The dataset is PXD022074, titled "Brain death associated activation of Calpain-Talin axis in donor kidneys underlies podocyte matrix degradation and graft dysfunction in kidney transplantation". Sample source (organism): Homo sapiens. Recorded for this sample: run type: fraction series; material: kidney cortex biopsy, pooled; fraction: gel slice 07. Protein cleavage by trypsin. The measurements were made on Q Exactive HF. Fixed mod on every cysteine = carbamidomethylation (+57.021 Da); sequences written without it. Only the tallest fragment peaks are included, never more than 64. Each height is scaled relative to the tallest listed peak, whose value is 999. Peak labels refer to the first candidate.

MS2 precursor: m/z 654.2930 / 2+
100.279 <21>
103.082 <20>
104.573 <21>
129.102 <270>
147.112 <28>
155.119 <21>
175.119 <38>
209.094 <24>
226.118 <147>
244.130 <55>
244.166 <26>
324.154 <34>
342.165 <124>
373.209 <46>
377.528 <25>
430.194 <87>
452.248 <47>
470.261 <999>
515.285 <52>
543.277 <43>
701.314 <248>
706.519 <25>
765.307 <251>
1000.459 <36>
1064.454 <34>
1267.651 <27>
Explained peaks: [(147.112, "y1"), (765.307, "y7"), (1064.454, "y10"), (244.130, "b2"), (430.194, "b4"), (543.277, "b5"), (129.102, "y1-18"), (701.314, "y7-64"), (1000.459, "y10-64"), (226.118, "b2-18"), (515.285, "a5")]
Peptide: DKGEIPDDM[Oxidation]GSK, 90%
Modifications: oxidation on M9
Precursor mass error: +0.3 ppm
Cleavages seen: 4 of 11
Organism: Homo sapiens
Observed mass: 1306.571 Da